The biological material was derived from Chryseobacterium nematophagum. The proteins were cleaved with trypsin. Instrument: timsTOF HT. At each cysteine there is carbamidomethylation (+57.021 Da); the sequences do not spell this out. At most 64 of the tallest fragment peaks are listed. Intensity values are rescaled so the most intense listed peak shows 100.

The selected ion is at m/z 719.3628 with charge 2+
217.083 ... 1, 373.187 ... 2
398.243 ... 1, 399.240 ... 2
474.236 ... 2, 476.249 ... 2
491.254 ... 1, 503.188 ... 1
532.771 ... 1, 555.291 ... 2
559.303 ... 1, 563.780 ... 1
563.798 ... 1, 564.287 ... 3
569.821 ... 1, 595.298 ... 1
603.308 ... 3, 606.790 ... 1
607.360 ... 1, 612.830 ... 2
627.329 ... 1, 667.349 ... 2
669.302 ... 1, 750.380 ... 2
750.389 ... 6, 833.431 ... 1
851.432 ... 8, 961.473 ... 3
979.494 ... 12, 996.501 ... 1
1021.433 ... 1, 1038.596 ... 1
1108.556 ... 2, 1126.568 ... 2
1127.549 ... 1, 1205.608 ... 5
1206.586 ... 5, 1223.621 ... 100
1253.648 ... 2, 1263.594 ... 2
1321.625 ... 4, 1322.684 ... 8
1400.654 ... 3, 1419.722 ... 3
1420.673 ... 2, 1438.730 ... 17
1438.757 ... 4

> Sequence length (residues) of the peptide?
Length: 12 residues.

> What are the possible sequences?
1) DVPFQTGQKFDR: confident

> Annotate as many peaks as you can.
373.19: int. PFQ
474.24: int. PFQT
563.78: y9^2
603.31: y10-H2O^2
750.39: y6
833.43: y7-H2O
851.43: y7
961.47: y8-H2O
979.49: y8
1108.56: y9-H2O
1126.57: y9
1205.61: y10-H2O
1206.59: y10-NH3
1223.62: y10
1263.59: b11
1322.68: y11

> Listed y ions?
y6, y7, y8, y9, y10 and y11.

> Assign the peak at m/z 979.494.
The signal at m/z 979.494 corresponds to y8, namely the last 8 residues (QTGQKFDR), charge 1+.